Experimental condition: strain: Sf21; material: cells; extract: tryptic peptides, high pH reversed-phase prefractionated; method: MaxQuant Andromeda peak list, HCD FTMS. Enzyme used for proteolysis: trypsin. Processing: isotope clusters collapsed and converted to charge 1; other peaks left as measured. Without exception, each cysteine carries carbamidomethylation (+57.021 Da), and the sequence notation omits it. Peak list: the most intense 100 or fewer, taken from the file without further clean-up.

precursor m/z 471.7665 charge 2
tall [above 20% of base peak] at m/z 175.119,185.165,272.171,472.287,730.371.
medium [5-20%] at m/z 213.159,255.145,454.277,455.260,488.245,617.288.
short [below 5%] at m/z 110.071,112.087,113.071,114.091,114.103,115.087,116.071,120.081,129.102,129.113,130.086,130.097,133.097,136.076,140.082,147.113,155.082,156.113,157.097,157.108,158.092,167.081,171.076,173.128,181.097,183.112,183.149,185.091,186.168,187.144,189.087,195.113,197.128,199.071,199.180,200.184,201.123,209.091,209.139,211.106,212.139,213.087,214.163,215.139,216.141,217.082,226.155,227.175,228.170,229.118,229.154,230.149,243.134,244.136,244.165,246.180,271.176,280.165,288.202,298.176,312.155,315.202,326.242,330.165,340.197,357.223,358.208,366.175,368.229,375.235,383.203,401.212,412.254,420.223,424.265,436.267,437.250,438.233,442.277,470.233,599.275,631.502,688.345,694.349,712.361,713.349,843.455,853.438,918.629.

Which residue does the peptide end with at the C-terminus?
R = arginine.

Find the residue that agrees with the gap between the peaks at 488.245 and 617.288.
A residue mass of 129.043, that of glutamate (E), matches the observed gap of 129.043.

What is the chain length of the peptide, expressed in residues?
8 residues in total.

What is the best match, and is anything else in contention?
VILESEPR (almost certain, 99%)

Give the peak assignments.
112.09  immonium R-NH3
129.11  immonium R
157.11  y(1)-H2O
158.09  y(1)-NH3
175.12  y(1)
185.17  a(2)
186.17  a(2) iso1
189.09  internal ES-CO
199.07  internal ES-H2O
199.18  internal IL-CO
200.18  internal IL-CO iso1
213.16  b(2)
214.16  b(2) iso1
215.14  internal LE-CO
216.14  internal LE-CO iso1
217.08  internal ES
227.18  internal IL
243.13  internal LE
244.14  internal LE iso1
255.15  y(2)-NH3
272.17  y(2)
312.16  internal LES-H2O
326.24  b(3)
330.17  internal LES
383.20  y(3)-H2O
401.21  y(3)
470.23  y(4)-H2O
488.25  y(4)
599.28  y(5)-H2O
617.29  y(5)
712.36  y(6)-H2O
713.35  y(6)-NH3
730.37  y(6)
843.46  y(7)

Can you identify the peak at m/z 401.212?
mz=401.212; ion=y(3); description=the last 3 residues (EPR), charge 1+

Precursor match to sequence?
Expected m/z 471.7664; deviation +0.3 ppm.

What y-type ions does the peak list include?
y1, y2, y3, y4, y5, y6 and y7.